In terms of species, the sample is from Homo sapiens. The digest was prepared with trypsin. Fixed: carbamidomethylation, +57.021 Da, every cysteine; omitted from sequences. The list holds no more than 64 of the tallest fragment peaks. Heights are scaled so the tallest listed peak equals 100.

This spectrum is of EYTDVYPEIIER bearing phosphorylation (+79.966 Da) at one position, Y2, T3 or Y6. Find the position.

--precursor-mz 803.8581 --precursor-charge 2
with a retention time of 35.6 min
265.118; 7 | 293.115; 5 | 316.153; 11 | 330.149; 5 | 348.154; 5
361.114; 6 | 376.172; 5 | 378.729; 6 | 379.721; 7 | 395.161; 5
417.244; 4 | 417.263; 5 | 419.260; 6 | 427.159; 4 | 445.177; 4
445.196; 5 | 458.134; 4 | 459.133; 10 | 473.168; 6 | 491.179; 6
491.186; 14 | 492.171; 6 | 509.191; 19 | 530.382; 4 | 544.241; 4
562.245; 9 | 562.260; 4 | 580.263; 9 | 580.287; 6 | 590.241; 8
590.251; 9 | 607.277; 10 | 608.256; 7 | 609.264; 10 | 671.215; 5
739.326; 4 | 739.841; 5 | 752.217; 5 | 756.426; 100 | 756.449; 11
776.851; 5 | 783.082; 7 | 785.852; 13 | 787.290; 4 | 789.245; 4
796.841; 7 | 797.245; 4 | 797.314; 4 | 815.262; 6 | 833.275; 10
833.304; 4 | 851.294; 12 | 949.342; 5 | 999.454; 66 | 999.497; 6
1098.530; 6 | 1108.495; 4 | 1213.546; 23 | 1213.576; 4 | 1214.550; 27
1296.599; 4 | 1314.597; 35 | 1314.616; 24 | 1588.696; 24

It is on Y6, making the peptide EYTDVY[Phospho]PEIIER. Y6, not T3, is consistent with b4 at 509.191, y7 at 999.454 and y9 at 1213.546. y7 at 999.454, y9 at 1213.546 and y10 at 1314.597 will fit Y6 but will not fit Y2.

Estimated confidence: high
Annotation: a2 = 265.12 | b2 = 293.12 | internal TDV = 316.15 | y3 = 417.24 | internal DVY[Phospho] = 458.13 | b4-H2O = 491.18 | b4 = 509.19 | a5 = 580.26 | b5-H2O = 590.24 | y9++ = 607.28 | b5 = 608.26 | y11++ = 739.33 | y6 = 756.43 | b6-H2O = 833.28 | b6 = 851.29 | y7 = 999.45 | y8 = 1098.53 | y9 = 1213.55 | y9 isotope = 1214.55 | y10-H2O = 1296.60 | y10 = 1314.60